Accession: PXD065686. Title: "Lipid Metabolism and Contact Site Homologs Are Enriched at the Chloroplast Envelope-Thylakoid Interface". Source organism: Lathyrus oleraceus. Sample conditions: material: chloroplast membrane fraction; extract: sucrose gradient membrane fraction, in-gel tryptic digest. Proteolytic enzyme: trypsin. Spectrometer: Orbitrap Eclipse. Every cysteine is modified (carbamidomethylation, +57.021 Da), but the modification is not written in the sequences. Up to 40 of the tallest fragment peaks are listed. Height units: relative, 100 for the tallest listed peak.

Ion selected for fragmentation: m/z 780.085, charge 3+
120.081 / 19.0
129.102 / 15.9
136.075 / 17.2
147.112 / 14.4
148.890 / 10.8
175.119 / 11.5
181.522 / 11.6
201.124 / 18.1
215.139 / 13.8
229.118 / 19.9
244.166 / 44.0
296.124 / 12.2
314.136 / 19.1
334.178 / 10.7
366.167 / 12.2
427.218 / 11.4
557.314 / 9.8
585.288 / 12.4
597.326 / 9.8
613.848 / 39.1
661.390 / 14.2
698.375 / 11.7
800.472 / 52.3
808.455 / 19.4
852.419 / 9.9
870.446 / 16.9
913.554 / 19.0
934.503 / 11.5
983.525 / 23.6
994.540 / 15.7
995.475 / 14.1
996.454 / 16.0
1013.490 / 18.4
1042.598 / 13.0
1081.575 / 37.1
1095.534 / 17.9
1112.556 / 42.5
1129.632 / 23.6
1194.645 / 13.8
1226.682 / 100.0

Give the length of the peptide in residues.
Number of residues: 21.

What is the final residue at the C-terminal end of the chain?
That is lysine (K).

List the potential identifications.
VELENLNSNVPSELGLCLLPK
Estimated confidence: firm

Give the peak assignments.
1226.682 -> y11, 800.472 -> y7, 244.166 -> y2, 1112.556 -> b10, 613.848 -> y11(2+), 1129.632 -> y10, 229.118 -> b2, 314.136 -> internal PSE, 913.554 -> y8, 1013.490 -> b9, 201.124 -> a2, 1095.534 -> b10-NH3, 129.102 -> y1-H2O, 147.112 -> y1, 995.475 -> b9-H2O, 1042.598 -> y9, 585.288 -> b5, 296.124 -> internal PSE-H2O, 698.375 -> b6, 934.503 -> y17(2+), 427.218 -> internal PSEL, 597.326 -> internal PSELGL

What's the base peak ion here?
m/z 1226.682 is assigned as y11, that is, the last 11 residues (PSELGLCLLPK), charge 1+.

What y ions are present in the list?
y1, y2, y7, y8, y9, y10, y11 and y17.

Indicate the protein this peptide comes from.
Vacuolar protein sorting-associated protein 13 VPS13 adaptor binding domain-containing protein (KIW84_042736, A0A9D4XGB1, Pisum sativum), residues 2281 to 2301.